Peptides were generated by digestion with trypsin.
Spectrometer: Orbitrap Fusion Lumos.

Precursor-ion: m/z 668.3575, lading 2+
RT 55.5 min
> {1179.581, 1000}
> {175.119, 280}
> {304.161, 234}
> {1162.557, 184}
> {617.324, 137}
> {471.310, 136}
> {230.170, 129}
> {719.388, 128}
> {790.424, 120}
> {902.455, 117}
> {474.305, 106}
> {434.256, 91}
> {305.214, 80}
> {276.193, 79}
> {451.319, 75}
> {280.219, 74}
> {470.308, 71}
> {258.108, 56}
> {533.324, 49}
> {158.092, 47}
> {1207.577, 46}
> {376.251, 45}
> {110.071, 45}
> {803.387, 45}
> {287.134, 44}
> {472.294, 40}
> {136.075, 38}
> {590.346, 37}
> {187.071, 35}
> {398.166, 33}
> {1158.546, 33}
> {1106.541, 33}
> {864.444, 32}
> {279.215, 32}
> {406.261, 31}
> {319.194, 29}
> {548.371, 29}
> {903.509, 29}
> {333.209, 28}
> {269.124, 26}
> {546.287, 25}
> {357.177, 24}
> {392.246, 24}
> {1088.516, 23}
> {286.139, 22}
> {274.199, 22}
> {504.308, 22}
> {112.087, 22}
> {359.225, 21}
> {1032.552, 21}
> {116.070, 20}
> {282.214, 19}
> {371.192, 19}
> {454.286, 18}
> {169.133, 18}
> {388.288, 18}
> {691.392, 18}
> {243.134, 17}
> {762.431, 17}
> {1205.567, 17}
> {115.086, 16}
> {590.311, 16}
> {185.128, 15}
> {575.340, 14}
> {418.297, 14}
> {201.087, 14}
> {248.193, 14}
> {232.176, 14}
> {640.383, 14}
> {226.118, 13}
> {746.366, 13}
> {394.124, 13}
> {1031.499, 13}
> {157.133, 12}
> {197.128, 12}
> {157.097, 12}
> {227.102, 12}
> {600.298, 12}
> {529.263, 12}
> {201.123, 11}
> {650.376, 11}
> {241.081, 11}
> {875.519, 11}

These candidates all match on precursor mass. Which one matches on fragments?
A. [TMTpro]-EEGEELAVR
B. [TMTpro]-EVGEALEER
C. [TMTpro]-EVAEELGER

The peptide is [TMTpro]-EVGEALEER (B). Count of matched b and y ions: 3 for A, 14 for B and 7 for C.

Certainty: confident
Peak identities:
immonium R-NH3: 112.087
y1-NH3: 158.092
y1: 175.119
internal GEA: 258.108
internal VGE: 286.139
y2-NH3: 287.134
y2: 304.161
cleaved tag: 305.214
internal VGEA: 357.177
internal GEAL: 371.192
a1: 406.261
b1: 434.256
y4-NH3: 529.263
b2: 533.324
y4: 546.287
b3: 590.346
y5-NH3: 600.298
y5: 617.324
a4: 691.392
b4: 719.388
y6: 746.366
a5: 762.431
b5: 790.424
y7: 803.387
a6: 875.519
y8: 902.455
b6: 903.509
b7: 1032.552